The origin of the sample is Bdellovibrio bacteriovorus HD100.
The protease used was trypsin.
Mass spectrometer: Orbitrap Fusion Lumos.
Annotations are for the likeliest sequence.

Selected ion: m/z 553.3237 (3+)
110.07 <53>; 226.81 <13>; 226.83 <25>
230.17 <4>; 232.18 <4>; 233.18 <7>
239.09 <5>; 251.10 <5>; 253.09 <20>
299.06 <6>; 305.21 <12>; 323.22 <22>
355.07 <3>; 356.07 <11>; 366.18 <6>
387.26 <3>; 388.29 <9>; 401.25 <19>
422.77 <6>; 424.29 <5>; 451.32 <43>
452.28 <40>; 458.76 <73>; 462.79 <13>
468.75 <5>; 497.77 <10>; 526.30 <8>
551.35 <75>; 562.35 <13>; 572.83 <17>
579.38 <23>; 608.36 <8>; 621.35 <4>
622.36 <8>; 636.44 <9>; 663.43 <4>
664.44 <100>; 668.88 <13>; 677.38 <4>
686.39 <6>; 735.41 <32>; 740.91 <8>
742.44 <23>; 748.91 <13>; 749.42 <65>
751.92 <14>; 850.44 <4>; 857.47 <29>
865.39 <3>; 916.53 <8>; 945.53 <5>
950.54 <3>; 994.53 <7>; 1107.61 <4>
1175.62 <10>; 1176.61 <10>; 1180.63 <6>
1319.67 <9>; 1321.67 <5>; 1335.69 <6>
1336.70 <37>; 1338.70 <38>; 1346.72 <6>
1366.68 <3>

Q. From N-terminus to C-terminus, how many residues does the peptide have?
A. A total of 8 residues.

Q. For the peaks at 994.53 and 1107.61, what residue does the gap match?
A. Measured gap 113.08 versus residue mass 113.08: a match to leucine or isoleucine (L/I).

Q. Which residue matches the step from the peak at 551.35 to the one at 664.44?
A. Observed difference: 113.09. Matching residue: leucine or isoleucine (L/I). Residue mass: 113.08.

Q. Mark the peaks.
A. [(451.32, "y1"), (579.38, "y2"), (742.44, "y3"), (857.47, "y4"), (994.53, "y5"), (497.77, "y5^2+"), (1107.61, "y6"), (452.28, "b1"), (551.35, "b2"), (664.44, "b3"), (401.25, "b4^2+"), (916.53, "b5"), (458.76, "b5^2+"), (562.35, "y2-NH3"), (424.29, "a1"), (636.44, "a3"), (253.09, "int HD"), (366.18, "int LHD"), (110.07, "imm(H)"), (305.21, "whole tag")]

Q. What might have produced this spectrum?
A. [TMTpro]-FVLHDYQK[TMTpro]
Assignment confidence: confident, 99%
Also possible: -

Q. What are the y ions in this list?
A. y1, y2, y3, y4, y5 and y6.